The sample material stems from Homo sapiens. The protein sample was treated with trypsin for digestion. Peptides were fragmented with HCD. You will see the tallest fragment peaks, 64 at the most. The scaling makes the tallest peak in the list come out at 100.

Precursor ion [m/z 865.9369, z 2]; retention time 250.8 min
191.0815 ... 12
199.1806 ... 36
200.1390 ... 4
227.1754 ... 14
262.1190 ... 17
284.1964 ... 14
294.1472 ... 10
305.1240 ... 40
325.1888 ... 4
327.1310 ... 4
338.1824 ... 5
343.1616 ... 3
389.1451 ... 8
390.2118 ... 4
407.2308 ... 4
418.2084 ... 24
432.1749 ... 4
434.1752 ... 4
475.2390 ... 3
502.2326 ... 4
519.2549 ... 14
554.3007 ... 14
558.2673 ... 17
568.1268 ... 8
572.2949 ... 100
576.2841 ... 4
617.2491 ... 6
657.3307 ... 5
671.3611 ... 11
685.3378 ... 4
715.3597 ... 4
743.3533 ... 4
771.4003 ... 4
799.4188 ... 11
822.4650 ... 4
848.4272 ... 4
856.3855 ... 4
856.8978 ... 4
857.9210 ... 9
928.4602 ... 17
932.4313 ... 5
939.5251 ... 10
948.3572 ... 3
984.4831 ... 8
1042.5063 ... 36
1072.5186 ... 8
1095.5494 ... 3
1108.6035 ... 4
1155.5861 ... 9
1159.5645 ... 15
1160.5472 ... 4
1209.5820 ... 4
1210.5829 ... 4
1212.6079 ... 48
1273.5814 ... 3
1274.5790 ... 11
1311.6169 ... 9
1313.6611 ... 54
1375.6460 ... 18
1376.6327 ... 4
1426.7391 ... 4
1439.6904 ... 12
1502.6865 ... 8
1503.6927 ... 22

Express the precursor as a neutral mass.
Applying (m/z − 1.00728) × 2 yields 1729.859 Da.

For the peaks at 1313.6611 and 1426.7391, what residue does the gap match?
A residue mass of 113.0841, that of leucine or isoleucine (L/I), matches the observed gap of 113.0780.

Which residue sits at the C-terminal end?
Arginine, R.

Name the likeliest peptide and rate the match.
[Carbamyl]-FNLTGLNEQVPHYR, probability 0.99

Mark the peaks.
191.08 -> b1, 305.12 -> b2, 325.19 -> QVP internal, 338.18 -> y2, 390.21 -> a3, 418.21 -> b3, 475.24 -> y3, 502.23 -> b4-NH3, 519.25 -> b4, 558.27 -> b5-H2O, 572.29 -> y4, 576.28 -> b5, 657.33 -> y11++, 671.36 -> y5, 799.42 -> y6, 928.46 -> y7, 1042.51 -> y8, 1155.59 -> y9, 1159.56 -> b10, 1212.61 -> y10, 1313.66 -> y11, 1426.74 -> y12

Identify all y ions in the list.
y2, y3, y4, y5, y6, y7, y8, y9, y10, y11 and y12.

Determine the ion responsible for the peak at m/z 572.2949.
The ion y4 accounts for m/z 572.2949: the last 4 residues (PHYR), charge 1+.

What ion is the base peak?
Assignment for m/z 572.2949: y4, i.e. the last 4 residues (PHYR), charge 1+.